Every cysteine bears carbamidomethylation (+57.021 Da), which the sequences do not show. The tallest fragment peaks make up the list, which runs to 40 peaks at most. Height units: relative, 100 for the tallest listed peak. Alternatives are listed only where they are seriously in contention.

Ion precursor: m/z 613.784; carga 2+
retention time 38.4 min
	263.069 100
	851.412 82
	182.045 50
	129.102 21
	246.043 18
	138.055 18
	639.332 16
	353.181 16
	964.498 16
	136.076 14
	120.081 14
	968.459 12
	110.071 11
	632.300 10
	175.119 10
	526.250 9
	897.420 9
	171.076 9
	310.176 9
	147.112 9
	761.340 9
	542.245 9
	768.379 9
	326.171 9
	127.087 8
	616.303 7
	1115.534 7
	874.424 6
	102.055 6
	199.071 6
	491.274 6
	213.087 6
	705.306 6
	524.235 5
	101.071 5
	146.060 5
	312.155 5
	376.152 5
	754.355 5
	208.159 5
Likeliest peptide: DM(ox)IPDLSEYK
Confidence in the match: 0.99
Modified residues: oxidation on M2; Molecular formula: C53H83N11O20S; Calculated monoisotopic mass: 1225.5537 Da; Share of listed intensity explained: 58%; Bonds covered: 7 of 9; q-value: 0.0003; Source protein: Dynamin-like GTPase OPA1, mitochondrial (OPA1, O60313); Protein positions: 124-133
Assignments:
	263.069 100 b2
	851.412 82 y7
	182.045 50 unknown
	129.102 21 y1-H2O
	246.043 18 unknown
	138.055 18 unknown
	639.332 16 y5
	353.181 16 unknown
	964.498 16 y8
	136.076 14 Y immonium
	120.081 14 unknown
	968.459 12 unknown
	110.071 11 unknown
	632.300 10 unknown
	175.119 10 unknown
	526.250 9 y4
	897.420 9 unknown
	171.076 9 unknown
	310.176 9 y2
	147.112 9 y1
	761.340 9 unknown
	542.245 9 int. PDLSE
	768.379 9 unknown
	326.171 9 int. IPD
	127.087 8 unknown
	616.303 7 unknown
	1115.534 7 unknown
	874.424 6 unknown
	102.055 6 E immonium
	199.071 6 b2-CH4SO
	491.274 6 unknown
	213.087 6 int. PD
	705.306 6 int. PDLSEY
	524.235 5 b5-CH4SO
	101.071 5 unknown
	146.060 5 unknown
	312.155 5 b3-CH4SO
	376.152 5 b3
	754.355 5 y6
	208.159 5 unknown

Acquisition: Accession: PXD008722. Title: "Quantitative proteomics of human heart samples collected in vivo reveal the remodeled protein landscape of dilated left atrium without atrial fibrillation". The sample originates from Homo sapiens. Sample conditions: material: right atrium biopsy; clinical group: mitral valve regurgitation; fraction: 9. Protease: trypsin. The fragmentation method was HCD, and the measurements were made on Q Exactive.